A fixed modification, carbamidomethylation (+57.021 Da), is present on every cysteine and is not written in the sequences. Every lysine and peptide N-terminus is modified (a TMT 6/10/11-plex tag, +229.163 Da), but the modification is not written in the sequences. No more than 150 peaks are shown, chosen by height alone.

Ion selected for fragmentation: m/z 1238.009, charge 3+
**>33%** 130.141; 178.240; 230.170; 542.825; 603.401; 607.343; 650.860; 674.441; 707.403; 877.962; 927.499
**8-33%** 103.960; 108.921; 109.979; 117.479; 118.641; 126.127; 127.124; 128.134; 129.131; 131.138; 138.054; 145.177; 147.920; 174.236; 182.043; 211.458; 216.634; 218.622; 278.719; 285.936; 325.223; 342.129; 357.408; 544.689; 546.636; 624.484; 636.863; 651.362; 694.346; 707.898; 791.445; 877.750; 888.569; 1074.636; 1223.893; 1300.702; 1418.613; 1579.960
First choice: KEPVGDESIPEDVLNLDDLTADTLANLK [good]
PTMs: only the fixed ones
Intensity explained: 61%
Bond coverage: 10 of 27
Residues whose order the peaks leave open: K1-D6, P10-D12, L14-T20, A21-D22, T23-L24, N26-K28
Marked peaks: reporter ion (126.127) | reporter ion (127.124) | reporter ion (128.134) | reporter ion (129.131) | reporter ion (130.141) | reporter ion (131.138) | intact tag (230.170) | internal-PED (342.129) | b6^2+ (542.825) | y3 (603.401) | b7^2+ (607.343) | b8^2+ (650.860) | b8^2+ M+1 (651.362) | y4 (674.441) | b9^2+ (707.403) | b9^2+ M+1 (707.898) | b12^2+ (877.962) | y6 (888.569) | b13^2+ (927.499) | y8 (1074.636) | b8 (1300.702)

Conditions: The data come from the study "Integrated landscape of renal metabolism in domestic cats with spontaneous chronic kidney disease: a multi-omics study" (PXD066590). Sample: Felis catus. The sample: material: kidney cortex. The digesting enzyme was trypsin. Instrument = Orbitrap Fusion Lumos.